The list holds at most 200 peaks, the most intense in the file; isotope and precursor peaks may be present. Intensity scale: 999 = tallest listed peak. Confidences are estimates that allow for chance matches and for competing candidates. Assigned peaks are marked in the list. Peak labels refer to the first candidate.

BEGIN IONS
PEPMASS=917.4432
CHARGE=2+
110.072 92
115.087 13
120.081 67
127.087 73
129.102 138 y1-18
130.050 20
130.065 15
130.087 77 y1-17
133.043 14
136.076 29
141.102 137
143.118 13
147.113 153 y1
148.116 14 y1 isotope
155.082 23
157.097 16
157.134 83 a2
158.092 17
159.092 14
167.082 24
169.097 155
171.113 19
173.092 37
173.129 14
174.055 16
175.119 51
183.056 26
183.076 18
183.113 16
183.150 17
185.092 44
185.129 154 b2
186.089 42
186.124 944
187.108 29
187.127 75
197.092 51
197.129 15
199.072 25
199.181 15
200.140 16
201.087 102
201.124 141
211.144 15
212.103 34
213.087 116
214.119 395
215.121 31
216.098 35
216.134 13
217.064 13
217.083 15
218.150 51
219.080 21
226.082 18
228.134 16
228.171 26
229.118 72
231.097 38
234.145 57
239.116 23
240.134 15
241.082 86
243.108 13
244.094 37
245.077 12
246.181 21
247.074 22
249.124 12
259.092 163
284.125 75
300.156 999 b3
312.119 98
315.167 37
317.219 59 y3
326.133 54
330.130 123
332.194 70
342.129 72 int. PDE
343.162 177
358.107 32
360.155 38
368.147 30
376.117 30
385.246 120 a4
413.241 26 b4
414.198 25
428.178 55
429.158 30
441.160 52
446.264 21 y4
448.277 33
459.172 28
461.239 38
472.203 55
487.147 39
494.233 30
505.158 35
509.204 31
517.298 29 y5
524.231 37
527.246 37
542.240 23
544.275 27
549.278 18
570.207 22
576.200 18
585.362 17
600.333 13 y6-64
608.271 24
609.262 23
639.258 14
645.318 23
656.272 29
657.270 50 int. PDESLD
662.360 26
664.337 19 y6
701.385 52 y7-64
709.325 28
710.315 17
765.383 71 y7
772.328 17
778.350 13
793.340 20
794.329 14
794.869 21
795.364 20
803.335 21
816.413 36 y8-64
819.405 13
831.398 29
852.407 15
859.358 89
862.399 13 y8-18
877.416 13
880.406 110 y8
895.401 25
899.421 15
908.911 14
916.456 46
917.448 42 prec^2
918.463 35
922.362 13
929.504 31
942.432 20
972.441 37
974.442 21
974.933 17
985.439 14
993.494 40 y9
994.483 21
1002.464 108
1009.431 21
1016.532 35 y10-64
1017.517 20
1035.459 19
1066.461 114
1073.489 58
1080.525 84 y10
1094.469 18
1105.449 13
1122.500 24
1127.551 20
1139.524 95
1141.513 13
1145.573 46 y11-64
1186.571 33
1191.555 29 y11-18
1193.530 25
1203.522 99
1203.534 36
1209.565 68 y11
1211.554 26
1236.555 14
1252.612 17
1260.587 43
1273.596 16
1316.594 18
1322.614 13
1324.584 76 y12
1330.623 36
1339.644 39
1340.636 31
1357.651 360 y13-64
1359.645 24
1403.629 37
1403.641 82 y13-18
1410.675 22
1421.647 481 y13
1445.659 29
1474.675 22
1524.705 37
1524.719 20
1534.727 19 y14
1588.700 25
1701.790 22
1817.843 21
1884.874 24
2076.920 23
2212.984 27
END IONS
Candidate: LADLPDESLDTM[Oxidation]AEGLK [0.99]
PTMs: oxidation on M12 | Calculated monoisotopic mass: 1832.8714 Da | Precursor error: +0.3 ppm | Intensity explained: 33% | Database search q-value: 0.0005 | Order not shown by the fragments: L1-A2, G15-L16

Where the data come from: The study covers Spodoptera frugiperda and Trichoplusia ni. Experimental condition: strain: Sf21; material: cells; extract: tryptic peptides, high pH reversed-phase prefractionated; method: MaxQuant Andromeda peak list, HCD FTMS. The protein sample was treated with trypsin for digestion. Where isotope peaks gave a fragment's charge, it was converted to its singly charged m/z.